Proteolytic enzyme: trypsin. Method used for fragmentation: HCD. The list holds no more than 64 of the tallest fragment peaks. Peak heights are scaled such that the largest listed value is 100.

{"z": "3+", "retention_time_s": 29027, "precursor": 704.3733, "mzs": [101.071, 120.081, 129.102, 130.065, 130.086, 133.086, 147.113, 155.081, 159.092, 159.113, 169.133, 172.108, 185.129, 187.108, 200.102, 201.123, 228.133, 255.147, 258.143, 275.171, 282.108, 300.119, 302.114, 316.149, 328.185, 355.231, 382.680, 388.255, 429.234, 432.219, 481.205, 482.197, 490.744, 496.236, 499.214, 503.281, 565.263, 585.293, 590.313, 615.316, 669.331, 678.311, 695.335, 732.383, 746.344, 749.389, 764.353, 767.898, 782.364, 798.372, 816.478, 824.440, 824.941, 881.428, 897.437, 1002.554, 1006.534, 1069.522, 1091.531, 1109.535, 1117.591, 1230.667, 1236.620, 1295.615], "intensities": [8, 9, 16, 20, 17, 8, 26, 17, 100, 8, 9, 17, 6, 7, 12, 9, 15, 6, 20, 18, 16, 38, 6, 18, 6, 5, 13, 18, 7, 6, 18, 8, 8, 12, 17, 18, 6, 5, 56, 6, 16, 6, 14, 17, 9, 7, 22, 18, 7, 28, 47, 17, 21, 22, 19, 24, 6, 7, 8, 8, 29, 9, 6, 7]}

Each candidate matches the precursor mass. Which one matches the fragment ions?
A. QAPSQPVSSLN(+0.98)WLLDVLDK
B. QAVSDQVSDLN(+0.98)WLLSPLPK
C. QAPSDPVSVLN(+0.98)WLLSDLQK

Answer: C
b and y ion matches: 2 for A, 2 for B and 16 for C.

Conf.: almost certain, 99%
Assigned peaks:
a1+	101.071
y1-H2O+	129.102
y1-NH3+	130.086
y1+	147.113
Imm-W	159.092
int(VS-CO)	159.113
a2+	172.108
int(VS)	187.108
b2+	200.102
int(LS)	201.123
y2-NH3+	258.143
y2+	275.171
int(PSD-H2O)	282.108
int(PSD)	300.119
int(N(+0.98)W)	302.114
int(LSD)	316.149
int(VLN(+0.98))	328.185
y3+	388.255
int(LLSD)	429.234
b5-H2O+	481.205
int(PSDPV)	496.236
b5+	499.214
y4+	503.281
y5+	590.313
b7-NH3+	678.311
b7+	695.335
b8-H2O+	764.353
b8+	782.364
y7+	816.478
b9+	881.428
y8+	1002.554
b11-H2O+	1091.531
b11+	1109.535
y9+	1117.591
y10+	1230.667
b12+	1295.615